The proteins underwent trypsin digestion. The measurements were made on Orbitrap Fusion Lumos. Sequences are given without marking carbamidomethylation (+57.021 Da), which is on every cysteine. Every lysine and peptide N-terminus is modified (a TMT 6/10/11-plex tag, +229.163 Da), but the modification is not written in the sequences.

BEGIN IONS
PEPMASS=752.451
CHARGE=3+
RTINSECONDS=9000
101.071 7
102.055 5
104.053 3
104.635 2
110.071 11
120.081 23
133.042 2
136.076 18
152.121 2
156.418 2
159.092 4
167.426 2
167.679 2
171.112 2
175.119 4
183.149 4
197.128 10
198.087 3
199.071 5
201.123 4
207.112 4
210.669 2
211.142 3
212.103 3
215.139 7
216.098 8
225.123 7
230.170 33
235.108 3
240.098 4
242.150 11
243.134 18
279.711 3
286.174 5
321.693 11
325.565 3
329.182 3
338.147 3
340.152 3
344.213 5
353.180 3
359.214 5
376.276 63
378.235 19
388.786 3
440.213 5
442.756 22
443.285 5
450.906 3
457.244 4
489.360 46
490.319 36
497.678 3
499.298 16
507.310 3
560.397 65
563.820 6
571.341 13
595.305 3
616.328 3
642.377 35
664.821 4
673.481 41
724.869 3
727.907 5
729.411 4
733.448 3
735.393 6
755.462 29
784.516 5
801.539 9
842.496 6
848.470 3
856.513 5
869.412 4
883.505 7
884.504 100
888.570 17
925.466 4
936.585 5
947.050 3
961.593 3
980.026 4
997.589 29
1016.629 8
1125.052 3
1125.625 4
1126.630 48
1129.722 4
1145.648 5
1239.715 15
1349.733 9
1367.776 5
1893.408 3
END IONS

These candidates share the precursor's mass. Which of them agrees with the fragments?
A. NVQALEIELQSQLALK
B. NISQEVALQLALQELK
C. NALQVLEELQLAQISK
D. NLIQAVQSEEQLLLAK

NVQALEIELQSQLALK, listed as A.

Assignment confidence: 0.99
Annotated peaks:
  884.50 b6
  560.40 y3
  376.28 y1
  1126.63 b8
  489.36 y2
  673.48 y4
  642.38 b4
  230.17 intact tag
  997.59 b7
  755.46 b5
  243.13 int LE
  888.57 y6
  1239.72 b9
  571.34 b3
  242.15 int LQ
  801.54 y5
  1016.63 y7
  216.10 int QS
  101.07 Imm-Q
  215.14 int LE-CO
  225.12 int LE-H2O
  102.06 Imm-E
  784.52 y5-NH3
  344.21 b1
  443.29 b2
  856.51 a6
  1367.78 b10
  457.24 int LQSQ
  1129.72 y8
  198.09 int QS-H2O
  329.18 int LQS